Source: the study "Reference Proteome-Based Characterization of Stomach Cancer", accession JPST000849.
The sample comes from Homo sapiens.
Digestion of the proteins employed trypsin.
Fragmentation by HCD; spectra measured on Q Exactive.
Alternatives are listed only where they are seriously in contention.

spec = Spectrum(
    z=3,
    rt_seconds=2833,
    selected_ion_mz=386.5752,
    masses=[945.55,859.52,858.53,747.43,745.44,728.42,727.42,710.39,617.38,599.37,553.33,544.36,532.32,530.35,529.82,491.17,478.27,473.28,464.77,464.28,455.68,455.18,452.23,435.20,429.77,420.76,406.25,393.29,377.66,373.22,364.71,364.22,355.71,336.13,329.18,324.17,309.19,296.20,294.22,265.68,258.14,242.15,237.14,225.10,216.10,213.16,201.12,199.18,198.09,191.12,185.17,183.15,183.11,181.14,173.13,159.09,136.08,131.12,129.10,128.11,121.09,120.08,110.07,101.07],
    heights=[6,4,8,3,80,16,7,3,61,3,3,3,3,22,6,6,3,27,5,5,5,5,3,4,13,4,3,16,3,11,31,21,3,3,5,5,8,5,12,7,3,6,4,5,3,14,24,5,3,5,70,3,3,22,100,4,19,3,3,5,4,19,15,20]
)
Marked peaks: 173.13 -> int. LS-CO, 745.44 -> y(6), 185.17 -> a(2), 617.38 -> y(5), 364.71 -> y(6)-NH3^2+, 473.28 -> y(8)^2+, 201.12 -> int. LS, 530.35 -> y(4), 181.14 -> y(1), 364.22 -> y(6)-H2O^2+, 101.07 -> Q immonium, 393.29 -> y(3), 728.42 -> y(6)-NH3, 110.07 -> H immonium, 213.16 -> b(2), 429.77 -> y(7)^2+, 294.22 -> y(2), 373.22 -> y(6)^2+, 309.19 -> y(5)^2+, 858.53 -> y(7), 265.68 -> y(4)^2+, 727.42 -> y(6)-H2O, 529.82 -> y(9)^2+, 242.15 -> int. IQ, 329.18 -> int. SIQ, 225.10 -> int. SH, 464.77 -> y(8)-NH3^2+, 324.17 -> int. SHV, 464.28 -> y(8)-H2O^2+, 237.14 -> int. HV, 420.76 -> y(7)-H2O^2+, 216.10 -> int. QS, 198.09 -> int. QS-H2O, 183.11 -> int. LS-H2O, 599.37 -> y(5)-H2O, 452.23 -> int. QSHV
Putative IDs: {"VLSIQSHVIR(+6.02)": "high, 99%"}
Modified residues: a heavy SILAC label on R10 | Mass error: +1.2 ppm | Explained intensity: 83% | Cleavages seen: 9 of 9 | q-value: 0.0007 | Source protein: Pyridoxal kinase (PDXK, O00764) | Protein positions: 7-16 | Organism: Homo sapiens | Order not fixed by the main ion series: none